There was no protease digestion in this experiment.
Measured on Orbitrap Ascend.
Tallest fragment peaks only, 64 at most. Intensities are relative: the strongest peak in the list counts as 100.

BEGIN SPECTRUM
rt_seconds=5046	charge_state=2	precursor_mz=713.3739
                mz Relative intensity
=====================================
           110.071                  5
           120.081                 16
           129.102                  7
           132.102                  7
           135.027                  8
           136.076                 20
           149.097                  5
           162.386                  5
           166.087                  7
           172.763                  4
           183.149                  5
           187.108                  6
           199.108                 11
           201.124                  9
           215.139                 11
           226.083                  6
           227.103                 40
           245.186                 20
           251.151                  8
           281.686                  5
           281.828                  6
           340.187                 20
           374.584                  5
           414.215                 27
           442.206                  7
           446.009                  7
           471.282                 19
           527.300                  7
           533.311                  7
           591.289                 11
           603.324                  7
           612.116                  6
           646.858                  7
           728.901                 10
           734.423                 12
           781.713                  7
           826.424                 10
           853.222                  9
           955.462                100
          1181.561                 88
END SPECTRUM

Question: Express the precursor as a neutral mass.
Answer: 1424.733 Da = 2 × (m/z − 1.00728).

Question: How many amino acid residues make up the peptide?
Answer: A total of 12 residues.

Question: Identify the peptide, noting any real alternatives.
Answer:
* IHYIGQNEPELL (prob. 0.99)

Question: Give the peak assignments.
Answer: y1 (132.10), y2 (245.19), y4 (471.28), b2 (251.15), b3 (414.22), b4 (527.30), b7 (826.42), b8 (955.46), b10 (1181.56), b10 2+ (591.29), int. EP-CO (199.11), int. EP (227.10), int. PEL (340.19), Imm-H (110.07), Imm-Y (136.08)

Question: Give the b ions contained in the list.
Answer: b2, b3, b4, b7, b8 and b10.

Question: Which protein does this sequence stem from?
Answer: Heme oxygenase 2 (HMOX2, P30519), residues 138 to 149.

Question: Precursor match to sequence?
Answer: Using the theoretical m/z of 713.3723, one obtains an error of +2.3 ppm.